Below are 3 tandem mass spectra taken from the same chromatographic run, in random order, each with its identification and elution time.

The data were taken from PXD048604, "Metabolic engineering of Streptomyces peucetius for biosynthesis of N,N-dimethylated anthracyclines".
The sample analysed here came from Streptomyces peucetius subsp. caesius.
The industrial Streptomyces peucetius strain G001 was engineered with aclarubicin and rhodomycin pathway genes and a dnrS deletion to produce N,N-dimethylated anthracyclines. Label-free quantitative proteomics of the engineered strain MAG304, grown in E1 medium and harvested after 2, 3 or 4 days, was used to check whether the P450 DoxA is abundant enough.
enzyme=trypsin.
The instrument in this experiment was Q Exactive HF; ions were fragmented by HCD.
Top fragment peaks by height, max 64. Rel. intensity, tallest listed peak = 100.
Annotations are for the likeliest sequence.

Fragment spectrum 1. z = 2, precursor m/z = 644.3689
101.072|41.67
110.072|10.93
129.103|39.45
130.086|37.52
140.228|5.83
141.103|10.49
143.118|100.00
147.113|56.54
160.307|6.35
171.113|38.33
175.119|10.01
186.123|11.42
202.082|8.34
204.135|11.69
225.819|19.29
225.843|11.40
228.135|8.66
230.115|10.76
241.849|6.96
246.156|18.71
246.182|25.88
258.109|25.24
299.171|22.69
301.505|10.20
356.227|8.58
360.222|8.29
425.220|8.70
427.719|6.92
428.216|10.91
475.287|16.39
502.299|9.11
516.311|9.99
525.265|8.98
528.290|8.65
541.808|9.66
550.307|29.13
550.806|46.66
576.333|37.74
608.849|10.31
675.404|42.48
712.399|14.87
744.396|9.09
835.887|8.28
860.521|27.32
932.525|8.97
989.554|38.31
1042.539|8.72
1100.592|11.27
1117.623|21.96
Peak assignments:
- 143.12: a2
- 147.11: y1
- 550.81: y9-NH3++
- 675.40: y6
- 101.07: immonium Q
- 129.10: y1-H2O
- 171.11: b2
- 989.55: y8
- 576.33: y5
- 130.09: y1-NH3
- 550.31: y9-H2O++
- 860.52: y7
- 246.18: y2
- 258.11: int QE
- 299.17: b3
- 1117.62: y9
- 475.29: y4
- 712.40: b6
- 1100.59: y9-NH3
- 428.22: b4
- 230.12: int TQ
- 608.85: y10++
- 228.14: int VQ
- 356.23: y3-H2O
Peptide: AVQEK(+57.02)VTTQVK 90%
RT (min): 19.7

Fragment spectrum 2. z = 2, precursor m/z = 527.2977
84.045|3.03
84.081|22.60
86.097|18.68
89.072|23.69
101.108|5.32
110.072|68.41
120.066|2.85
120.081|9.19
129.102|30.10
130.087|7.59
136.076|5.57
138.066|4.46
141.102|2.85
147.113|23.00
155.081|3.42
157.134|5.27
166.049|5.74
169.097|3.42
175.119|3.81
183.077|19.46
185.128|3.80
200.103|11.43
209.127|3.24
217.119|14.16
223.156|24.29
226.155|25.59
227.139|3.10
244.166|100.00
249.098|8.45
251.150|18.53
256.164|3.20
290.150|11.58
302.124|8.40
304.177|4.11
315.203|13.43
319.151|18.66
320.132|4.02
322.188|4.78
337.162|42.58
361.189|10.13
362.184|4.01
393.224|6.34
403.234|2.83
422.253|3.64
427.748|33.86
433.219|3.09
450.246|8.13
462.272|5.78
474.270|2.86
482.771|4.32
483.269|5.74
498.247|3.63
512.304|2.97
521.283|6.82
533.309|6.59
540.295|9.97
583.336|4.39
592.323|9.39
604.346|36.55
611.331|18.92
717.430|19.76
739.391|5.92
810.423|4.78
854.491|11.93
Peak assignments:
- 244.17: y2
- 110.07: immonium H
- 337.16: b3
- 604.35: y6
- 427.75: y8++
- 129.10: y1-H2O
- 226.16: y2-H2O
- 223.16: int HI-CO
- 147.11: y1
- 84.08: immonium K-NH3
- 717.43: y7
- 183.08: b2-NH3
- 86.10: immonium L/I
- 319.15: b3-H2O
- 251.15: int HI
- 315.20: y3
- 854.49: y8
- 290.15: int AAF
- 200.10: b2
- 361.19: int AAFA
- 592.32: b6
- 120.08: immonium F
- 450.25: b4
- 130.09: y1-NH3
- 521.28: b5
- 533.31: y5
- 393.22: int HIAA
- 739.39: b7
- 462.27: y4
- 483.27: y9-NH3++
- 101.11: immonium K
- 157.13: int IA-CO
- 810.42: b8
- 322.19: int HIA
- 320.13: b3-NH3
- 185.13: int IA
- 422.25: a4
- 169.10: int AP
- 256.16: int IAA
- 227.14: y2-NH3
- 433.22: b4-NH3
- 84.05: immonium Q-NH3
- 141.10: int AP-CO
- 403.23: int IAAF
Peptide: AQHIAAFAPK 99%
RT (min): 35.7

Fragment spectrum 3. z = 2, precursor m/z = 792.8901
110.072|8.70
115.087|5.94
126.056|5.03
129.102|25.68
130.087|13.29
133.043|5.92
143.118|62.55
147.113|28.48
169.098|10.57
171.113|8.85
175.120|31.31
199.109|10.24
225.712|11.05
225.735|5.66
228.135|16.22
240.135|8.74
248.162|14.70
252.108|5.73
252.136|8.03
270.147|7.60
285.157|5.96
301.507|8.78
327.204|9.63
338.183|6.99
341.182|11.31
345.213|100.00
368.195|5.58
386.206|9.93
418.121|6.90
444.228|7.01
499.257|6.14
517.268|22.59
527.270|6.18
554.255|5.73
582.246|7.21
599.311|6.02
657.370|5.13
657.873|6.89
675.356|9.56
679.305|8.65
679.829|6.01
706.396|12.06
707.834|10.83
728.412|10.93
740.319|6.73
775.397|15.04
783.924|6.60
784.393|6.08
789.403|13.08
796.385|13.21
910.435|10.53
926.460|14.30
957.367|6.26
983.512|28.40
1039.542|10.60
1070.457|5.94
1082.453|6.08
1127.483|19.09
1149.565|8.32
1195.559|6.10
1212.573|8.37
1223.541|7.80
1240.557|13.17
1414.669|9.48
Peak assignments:
- 345.21: y3
- 143.12: a1
- 147.11: y1
- 129.10: y1-H2O
- 1127.48: b10
- 228.14: b2
- 248.16: y2
- 926.46: y8
- 130.09: y1-NH3
- 796.39: b7
- 1240.56: b11
- 789.40: y7
- 707.83: y13++
- 1039.54: y9
- 910.44: b8
- 199.11: int PT
- 386.21: b4
- 327.20: y3-H2O
- 675.36: y6
- 1414.67: y13
- 171.11: b1
- 110.07: immonium H
- 1212.57: a11
- 1223.54: b11-NH3
- 285.16: b3
- 133.04: immonium C(cam)
- 368.20: b4-H2O
Peptide: (+57.02)-LGGTC(+57.02)LHNGC(+57.02)IPTK 85%; something unlisted 15%
RT (min): 27.8